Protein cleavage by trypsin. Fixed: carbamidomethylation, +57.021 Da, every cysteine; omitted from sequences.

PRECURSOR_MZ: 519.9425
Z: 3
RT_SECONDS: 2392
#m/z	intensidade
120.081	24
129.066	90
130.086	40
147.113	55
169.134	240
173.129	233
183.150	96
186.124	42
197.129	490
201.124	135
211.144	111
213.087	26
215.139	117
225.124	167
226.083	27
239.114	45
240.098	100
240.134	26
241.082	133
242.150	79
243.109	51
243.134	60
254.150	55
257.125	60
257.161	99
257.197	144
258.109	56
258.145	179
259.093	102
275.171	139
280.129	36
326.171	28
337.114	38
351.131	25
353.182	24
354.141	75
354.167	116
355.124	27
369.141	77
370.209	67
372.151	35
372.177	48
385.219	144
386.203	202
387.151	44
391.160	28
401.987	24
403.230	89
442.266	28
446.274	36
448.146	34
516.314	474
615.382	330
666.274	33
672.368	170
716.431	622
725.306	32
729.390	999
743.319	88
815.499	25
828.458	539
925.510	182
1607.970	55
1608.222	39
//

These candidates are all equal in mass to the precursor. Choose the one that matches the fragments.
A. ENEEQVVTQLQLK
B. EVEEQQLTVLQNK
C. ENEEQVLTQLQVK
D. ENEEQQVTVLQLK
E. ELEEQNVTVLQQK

E

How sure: 99%
Annotation: 147.113 is y1 +K, 275.171 is y2 +Q, 403.230 is y3 +Q, 516.314 is y4 +L, 615.382 is y5 +V, 716.431 is y6 +T, 815.499 is y7 +V, 243.134 is b2 +EL, 372.177 is b3 +E, 743.319 is b6 +EQN, 130.086 is y1-17, 257.161 is y2-18, 258.145 is y2-17, 385.219 is y3-18, 386.203 is y3-17, 225.124 is b2-18, 354.167 is b3-18, 725.306 is b6-18, 215.139 is a2, 354.141 is int. EQN-18, 369.141 is int. EEQ-18, 370.209 is int. LQQ, 372.151 is int. EQN, 387.151 is int. EEQ, 442.266 is int. TVLQ